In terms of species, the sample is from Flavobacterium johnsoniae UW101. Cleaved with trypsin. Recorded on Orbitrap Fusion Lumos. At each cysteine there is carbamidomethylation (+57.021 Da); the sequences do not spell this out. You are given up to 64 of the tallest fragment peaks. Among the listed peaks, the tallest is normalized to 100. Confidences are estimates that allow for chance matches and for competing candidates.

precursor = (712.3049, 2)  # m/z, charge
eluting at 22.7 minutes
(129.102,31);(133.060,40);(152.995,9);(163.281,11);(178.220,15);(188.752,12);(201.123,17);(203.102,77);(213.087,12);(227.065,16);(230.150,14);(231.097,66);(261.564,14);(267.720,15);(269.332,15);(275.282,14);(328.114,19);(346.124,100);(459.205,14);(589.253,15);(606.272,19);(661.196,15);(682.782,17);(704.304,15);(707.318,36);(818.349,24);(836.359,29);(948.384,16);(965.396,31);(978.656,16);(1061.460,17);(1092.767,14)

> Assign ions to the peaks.
y1 +N (133.060), y5 (606.272), y6 +T (707.318), y7 +E (836.359), y8 +E (965.396), b2 +TE (231.097), b3 +D (346.124), b4 +L (459.205), b9 (1061.460), y8-NH3 (948.384), b2-H2O (213.087), b3-H2O (328.114), a2 (203.102), int(TK) (230.150)

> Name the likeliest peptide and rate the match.
TEDLEETKDTEN (prob. 0.99)